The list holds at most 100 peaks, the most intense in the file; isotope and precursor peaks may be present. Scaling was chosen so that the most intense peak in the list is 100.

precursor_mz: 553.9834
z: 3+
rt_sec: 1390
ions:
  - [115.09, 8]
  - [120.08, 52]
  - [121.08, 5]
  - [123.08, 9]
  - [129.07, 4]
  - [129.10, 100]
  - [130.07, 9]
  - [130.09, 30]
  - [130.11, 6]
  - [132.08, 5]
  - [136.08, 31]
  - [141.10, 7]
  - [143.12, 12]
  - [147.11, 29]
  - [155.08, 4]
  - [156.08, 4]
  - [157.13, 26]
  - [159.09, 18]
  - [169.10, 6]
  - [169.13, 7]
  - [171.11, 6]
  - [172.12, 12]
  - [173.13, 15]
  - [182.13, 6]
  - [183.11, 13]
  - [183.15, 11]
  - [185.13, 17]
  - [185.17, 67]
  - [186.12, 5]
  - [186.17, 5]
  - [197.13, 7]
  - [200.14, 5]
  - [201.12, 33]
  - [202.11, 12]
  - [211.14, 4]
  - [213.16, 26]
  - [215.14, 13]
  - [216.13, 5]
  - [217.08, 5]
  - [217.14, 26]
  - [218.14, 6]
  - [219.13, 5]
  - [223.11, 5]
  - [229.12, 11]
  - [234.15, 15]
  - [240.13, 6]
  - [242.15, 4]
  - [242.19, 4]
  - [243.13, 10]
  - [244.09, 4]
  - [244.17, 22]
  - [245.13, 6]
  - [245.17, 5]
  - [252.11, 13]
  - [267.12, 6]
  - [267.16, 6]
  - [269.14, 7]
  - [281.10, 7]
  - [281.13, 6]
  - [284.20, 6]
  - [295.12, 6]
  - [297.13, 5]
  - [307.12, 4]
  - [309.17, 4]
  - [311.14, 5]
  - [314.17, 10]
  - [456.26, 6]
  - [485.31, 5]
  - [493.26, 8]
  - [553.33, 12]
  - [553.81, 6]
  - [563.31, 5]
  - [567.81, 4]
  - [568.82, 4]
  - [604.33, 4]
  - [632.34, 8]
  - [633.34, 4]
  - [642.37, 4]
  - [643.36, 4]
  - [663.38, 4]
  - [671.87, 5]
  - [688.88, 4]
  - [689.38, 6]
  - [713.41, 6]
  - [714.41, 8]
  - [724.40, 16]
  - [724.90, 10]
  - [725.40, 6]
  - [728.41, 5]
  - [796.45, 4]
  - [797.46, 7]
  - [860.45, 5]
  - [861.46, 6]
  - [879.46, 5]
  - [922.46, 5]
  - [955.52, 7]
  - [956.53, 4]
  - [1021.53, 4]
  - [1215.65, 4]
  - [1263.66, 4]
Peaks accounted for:
129.10: y1-H2O
130.09: y1-NH3
130.11: y1-H2O M+1
147.11: y1
159.09: y3-H2O(2+)
185.17: a2
186.17: a2 M+1
213.16: b2
216.13: y2-H2O
234.15: y2
284.20: b3
314.17: int(AIE)
493.26: y5
567.81: y11(2+)
632.34: y12(2+)
663.38: b13(2+)
688.88: y13(2+)
689.38: y13(2+) M+1
724.40: y14(2+)
724.90: y14(2+) M+1
725.40: y14(2+) M+2
922.46: y9
1021.53: y10
1263.66: y12
Peptide call: LVAIELVSRADASTSK (0.99)
Modified residues: none | Monoisotopic mass: 1658.9203 Da | Error: +4.9 ppm | Intensity explained: 38% | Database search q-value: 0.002 | Protein: Large ribosomal subunit protein bL17 (rplQ, A0A0K2GAN0) | Protein positions: 110-125 | Protein's organism: Nitrospira moscoviensis | Precursor neutral mass: 1658.928 Da | Specificity: one end was not made by the enzyme | Order taken from the database: L1-V2, S8-D11, A12-S13

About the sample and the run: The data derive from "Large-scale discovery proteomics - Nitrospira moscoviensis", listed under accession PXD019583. The sample under study is from Nitrospira moscoviensis. The sample: strain: M-1; genome: NZ_CP011801.1; material: cells; medium: NOB mineral salts medium with nitrite; setting: membrane bioreactor, steady state; extract: membrane protein fraction (DDM solubilised). The protein sample was treated with trypsin for digestion. The measurements were made on Q Exactive.